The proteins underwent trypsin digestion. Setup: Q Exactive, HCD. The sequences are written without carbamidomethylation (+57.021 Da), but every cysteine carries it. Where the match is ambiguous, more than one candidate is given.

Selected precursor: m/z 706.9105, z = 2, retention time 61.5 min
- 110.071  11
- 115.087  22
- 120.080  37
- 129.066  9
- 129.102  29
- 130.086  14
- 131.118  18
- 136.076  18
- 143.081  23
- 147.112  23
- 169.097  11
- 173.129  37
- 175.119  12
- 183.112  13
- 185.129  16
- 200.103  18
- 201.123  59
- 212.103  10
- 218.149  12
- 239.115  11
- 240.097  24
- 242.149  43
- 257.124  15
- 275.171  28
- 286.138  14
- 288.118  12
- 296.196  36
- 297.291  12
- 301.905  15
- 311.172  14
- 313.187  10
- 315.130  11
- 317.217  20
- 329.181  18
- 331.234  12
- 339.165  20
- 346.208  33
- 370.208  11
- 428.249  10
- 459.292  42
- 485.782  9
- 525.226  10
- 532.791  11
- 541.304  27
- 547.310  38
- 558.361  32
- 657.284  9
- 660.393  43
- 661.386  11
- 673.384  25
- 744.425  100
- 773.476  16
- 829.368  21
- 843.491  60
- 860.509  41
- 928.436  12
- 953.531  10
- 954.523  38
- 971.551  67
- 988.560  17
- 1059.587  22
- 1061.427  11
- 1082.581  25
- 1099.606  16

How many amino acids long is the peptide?
A total of 14 residues.

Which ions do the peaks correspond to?
147.11: y1, 218.15: y2, 275.17: y3, 346.21: y4, 459.29: y5, 558.36: y6, 673.38: y7, 744.43: y8, 843.49: y9, 971.55: y10, 1099.61: y11, 201.12: b2, 954.52: b9, 129.10: y1-H2O, 130.09: y1-NH3, 329.18: y4-NH3, 953.53: y10-H2O, 1082.58: y11-NH3, 541.30: y11-H2O 2+, 183.11: b2-H2O, 296.20: b3-H2O, 173.13: a2, 129.07: internal AG, 185.13: internal LA, 200.10: internal AGA, 242.15: internal LQ, 257.12: internal QQ, 286.14: internal VAD, 313.19: internal LAGA, 370.21: internal LQQ

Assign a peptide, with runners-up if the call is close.
LSLQQVADVLAGAK
ID confidence: 99%

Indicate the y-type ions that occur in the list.
y1, y2, y3, y4, y5, y6, y7, y8, y9, y10 and y11.

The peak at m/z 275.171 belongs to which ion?
m/z 275.171 is y3: the last 3 residues (GAK), charge 1+.